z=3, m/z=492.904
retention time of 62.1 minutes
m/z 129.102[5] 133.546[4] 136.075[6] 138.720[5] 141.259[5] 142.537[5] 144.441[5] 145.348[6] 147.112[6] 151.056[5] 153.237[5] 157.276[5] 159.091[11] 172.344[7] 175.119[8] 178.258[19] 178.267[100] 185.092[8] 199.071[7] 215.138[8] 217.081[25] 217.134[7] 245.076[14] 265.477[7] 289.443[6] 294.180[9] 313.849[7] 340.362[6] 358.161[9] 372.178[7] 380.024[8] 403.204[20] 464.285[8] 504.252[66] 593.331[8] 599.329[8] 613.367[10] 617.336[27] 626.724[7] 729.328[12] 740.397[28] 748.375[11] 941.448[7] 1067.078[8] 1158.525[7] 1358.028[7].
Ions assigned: y1 (175.119), b3 (358.161), int. ELE (372.178), y3 (403.204), y4 (504.252), y5-H2O (599.329), y5 (617.336), b6 (729.328), y6 (748.375)
Putative peptide: LDELEEMLTNNR - 0.99
Mods: none
Formula: C60H101N17O24S
Theoretical neutral mass: 1475.6926 Da
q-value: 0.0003
Observed mass: 1475.690 Da
Residues the ladder does not order: L1-E3, L4-E6

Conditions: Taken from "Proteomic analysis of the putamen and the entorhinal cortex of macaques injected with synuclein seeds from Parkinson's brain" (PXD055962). Recorded for this sample: organism: Papio (baboon). Cleavage enzyme: trypsin. The mass spectrometer used was Orbitrap Fusion Lumos, with HCD as the fragmentation method.